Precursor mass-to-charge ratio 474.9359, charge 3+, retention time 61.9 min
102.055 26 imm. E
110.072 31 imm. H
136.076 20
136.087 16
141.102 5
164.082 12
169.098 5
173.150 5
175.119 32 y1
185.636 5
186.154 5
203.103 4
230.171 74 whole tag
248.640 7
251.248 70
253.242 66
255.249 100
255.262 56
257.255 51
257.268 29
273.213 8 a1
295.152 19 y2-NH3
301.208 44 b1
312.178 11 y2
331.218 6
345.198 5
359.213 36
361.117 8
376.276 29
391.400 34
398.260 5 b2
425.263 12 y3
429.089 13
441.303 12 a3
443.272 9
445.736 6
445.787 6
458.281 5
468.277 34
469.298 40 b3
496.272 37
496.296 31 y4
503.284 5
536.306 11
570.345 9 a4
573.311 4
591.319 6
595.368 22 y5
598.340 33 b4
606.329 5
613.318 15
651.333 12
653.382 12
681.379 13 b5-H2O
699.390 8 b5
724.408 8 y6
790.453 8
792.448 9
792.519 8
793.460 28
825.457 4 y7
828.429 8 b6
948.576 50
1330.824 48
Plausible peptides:
1. (+229.16)-APAETEVAIHR, very strong, 99%
Modified residues: a TMT 6/10/11-plex tag on the N-terminus
Monoisotopic mass: 1421.7830 Da
Mass error: +2.0 ppm
Cleavages seen: 10 of 10
From protein: Small ribosomal subunit protein uS10 (RPS20, A0A3Q2GPC0)
Taxon: Cyprinodon variegatus

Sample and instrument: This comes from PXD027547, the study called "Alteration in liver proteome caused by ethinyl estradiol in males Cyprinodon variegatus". Sample organism: Cyprinodon variegatus. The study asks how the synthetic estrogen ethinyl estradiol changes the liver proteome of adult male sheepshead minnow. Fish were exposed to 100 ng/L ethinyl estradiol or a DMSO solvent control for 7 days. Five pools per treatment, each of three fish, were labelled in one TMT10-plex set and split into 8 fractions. Conditions of this sample: run type: fraction series; material: liver; sex: male; TMT mix: 5 ethinyl estradiol 100 ng/L pools and 5 solvent control (DMSO) pools; time: 7 days exposure. Digestion enzyme: trypsin. Run on LTQ Orbitrap Elite.